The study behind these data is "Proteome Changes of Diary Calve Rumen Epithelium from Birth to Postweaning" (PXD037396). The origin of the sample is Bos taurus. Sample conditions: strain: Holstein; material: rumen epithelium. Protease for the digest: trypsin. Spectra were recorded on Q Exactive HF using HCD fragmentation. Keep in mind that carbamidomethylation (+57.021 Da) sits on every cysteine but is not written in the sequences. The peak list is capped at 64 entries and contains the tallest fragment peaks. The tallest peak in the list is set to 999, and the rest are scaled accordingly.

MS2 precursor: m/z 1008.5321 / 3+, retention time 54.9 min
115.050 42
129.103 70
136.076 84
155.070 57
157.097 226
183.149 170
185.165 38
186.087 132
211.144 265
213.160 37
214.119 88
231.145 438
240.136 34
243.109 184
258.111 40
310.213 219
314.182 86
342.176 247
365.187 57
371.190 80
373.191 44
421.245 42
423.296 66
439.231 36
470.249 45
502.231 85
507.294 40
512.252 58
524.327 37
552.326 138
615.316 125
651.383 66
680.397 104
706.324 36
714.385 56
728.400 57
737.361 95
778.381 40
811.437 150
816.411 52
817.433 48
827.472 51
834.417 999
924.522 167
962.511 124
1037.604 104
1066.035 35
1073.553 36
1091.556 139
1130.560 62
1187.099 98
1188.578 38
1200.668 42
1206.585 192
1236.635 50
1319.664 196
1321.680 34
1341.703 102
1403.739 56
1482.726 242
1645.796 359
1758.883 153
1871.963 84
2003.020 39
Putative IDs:
#1 VGGQPLVLEQMLIYYLDEKPPQFSMK	0.99
Elemental formula: C140H219N31O39S2
Mass error: +6.5 ppm
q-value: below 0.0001
Observed mass: 3022.574 Da
Residues the ladder does not order: V1-G2, P21-Q22, S24-K26
Matched peaks:
y3	365.187
y4	512.252
y6	737.361
y7	834.417
y8	962.511
y9	1091.556
y10	1206.585
y11	1319.664
y12	1482.726
y13	1645.796
y14	1758.883
y15	1871.963
y16	2003.020
y17++	1066.035
y18++	1130.560
y19++	1187.099
y20++	1236.635
y22++	1341.703
b2	157.097
b3	214.119
b4	342.176
b5	439.231
b7	651.383
y7-H2O	816.411
y9-H2O	1073.553
y10-H2O	1188.578
b23-NH3++	1321.680
a2	129.103
a4	314.182
int. GG	115.050
int. PL-CO	183.149
int. LV-CO	185.165
int. GQ	186.087
int. PL	211.144
int. LV	213.160
int. GGQ	243.109
int. EQ	258.111
int. PLV	310.213
int. QML	373.191
int. PLVL	423.296
int. LEQM	502.231
int. PLVLEQ	680.397
immonium Y	136.076